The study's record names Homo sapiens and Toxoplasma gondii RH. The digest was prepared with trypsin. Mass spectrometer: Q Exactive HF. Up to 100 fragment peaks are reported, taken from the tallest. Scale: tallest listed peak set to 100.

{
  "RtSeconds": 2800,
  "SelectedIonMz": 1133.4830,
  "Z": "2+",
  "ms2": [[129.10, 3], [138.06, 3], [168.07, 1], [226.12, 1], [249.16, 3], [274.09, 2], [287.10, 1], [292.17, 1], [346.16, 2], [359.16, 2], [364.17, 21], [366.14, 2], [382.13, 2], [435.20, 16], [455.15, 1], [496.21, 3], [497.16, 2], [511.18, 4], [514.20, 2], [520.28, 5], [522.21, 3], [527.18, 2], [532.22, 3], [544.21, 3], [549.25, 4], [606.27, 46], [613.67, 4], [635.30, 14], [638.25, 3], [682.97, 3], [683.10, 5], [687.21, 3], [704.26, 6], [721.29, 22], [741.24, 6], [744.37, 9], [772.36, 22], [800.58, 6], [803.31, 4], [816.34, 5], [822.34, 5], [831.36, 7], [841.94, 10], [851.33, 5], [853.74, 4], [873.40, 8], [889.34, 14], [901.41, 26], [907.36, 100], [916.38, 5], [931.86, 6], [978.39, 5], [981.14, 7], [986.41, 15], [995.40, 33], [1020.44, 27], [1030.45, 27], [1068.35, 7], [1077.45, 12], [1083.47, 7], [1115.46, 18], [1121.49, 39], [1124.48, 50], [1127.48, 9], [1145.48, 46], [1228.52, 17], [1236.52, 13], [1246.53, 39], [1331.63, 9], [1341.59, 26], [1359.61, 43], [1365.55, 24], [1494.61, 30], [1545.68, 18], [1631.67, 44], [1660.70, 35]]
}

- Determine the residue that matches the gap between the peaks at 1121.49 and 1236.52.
  The gap comes to 115.03. The residue that fits is aspartate (D), residue mass 115.03.

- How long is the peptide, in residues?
  20 residues long.

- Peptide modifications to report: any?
  Yes, list carbamidomethylation on C18.

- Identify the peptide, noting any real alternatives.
  * LYKDDHEEDTIGEDGNAC(cam)GK (0.99)

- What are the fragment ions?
  364.17 -> y(3), 435.20 -> y(4), 549.25 -> y(5), 606.27 -> y(6), 721.29 -> y(7), 907.36 -> y(9), 1020.44 -> y(10), 1121.49 -> y(11), 1236.52 -> y(12), 1365.55 -> y(13), 1494.61 -> y(14), 1631.67 -> y(15), 816.34 -> y(15)(2+), 995.40 -> y(18)(2+), 520.28 -> b(4), 635.30 -> b(5), 772.36 -> b(6), 901.41 -> b(7), 1030.45 -> b(8), 1145.48 -> b(9), 1246.53 -> b(10), 1359.61 -> b(11), 1545.68 -> b(13), 1660.70 -> b(14), 916.38 -> b(16)(2+), 129.10 -> y(1)-H2O, 346.16 -> y(3)-H2O, 532.22 -> y(5)-NH3, 704.26 -> y(7)-NH3, 889.34 -> y(9)-H2O, 986.41 -> y(18)-H2O(2+), 1127.48 -> b(9)-H2O, 1228.52 -> b(10)-H2O, 1341.59 -> b(11)-H2O, 822.34 -> b(14)-NH3(2+), 249.16 -> a(2), 744.37 -> a(6), 1124.48 -> p-H2O(2+), 287.10 -> DGN internal, 292.17 -> YK internal, 359.16 -> KDD internal, 496.21 -> KDDH internal, 497.16 -> DDHE internal, 511.18 -> DHEE internal

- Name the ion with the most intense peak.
  The peak at m/z 907.36 is assigned to y(9), which represents the last 9 residues (GEDGNACGK), charge 1+.

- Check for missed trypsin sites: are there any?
  1 found, after K3.